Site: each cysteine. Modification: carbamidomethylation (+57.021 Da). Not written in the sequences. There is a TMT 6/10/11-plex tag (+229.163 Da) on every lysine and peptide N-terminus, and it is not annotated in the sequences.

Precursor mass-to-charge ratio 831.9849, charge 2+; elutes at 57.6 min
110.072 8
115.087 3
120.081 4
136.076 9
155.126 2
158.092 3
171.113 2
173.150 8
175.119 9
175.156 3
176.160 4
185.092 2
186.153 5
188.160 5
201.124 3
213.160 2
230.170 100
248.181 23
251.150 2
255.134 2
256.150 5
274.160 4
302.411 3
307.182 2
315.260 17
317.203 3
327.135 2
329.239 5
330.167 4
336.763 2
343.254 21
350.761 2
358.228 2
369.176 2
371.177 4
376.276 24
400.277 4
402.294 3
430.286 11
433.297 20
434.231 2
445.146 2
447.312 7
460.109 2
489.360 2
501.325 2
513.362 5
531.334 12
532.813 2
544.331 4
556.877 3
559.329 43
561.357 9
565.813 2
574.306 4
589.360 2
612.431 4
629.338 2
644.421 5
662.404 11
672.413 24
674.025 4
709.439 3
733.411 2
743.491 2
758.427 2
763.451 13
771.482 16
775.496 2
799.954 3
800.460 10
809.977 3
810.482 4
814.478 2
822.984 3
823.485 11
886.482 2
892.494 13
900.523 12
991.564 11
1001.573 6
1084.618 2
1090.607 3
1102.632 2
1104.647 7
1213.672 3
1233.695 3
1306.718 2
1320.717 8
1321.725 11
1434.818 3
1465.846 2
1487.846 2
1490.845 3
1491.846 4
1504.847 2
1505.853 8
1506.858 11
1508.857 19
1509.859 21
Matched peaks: y1 at 376.276; y2 at 433.297; y3 at 561.357; y4 at 662.404; y5 at 763.451; y6 at 892.494; y7 at 991.564; y8 at 1104.647; y9 at 1233.695; y10 at 1320.717; b1 at 343.254; b2 at 430.286; b3 at 559.329; b4 at 672.413; b5 at 771.482; b6 at 900.523; b7 at 1001.573; y3-NH3 at 544.331; b8-H2O at 1084.618; a1 at 315.260; a2 at 402.294; a3 at 531.334; a4 at 644.421; a5 at 743.491; prec-H2O^2 at 822.984; int(IV) at 213.160; int(SEI) at 330.167; whole tag at 230.170; y10 M+1 at 1321.725
Sequence: LSEIVETTQGK (0.99)
Mods: only the fixed ones
Formula: C67[13C]8H129N15[15N]2O24
Calculated monoisotopic mass: 1661.9605 Da
Bonds covered: 10 of 10
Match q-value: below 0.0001
Residues the ladder does not order: none

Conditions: The material is from Synechococcus elongatus PCC 7942 = FACHB-805. Experimental condition: strain: PCC 7942; method: TMT labelling, nanoLC-MS/MS Q Exactive HF-X, HCD DDA; mixed conditions: uninduced, 2 h induced, 4 h induced degron system (3 replicates each). The proteins were cleaved with trypsin.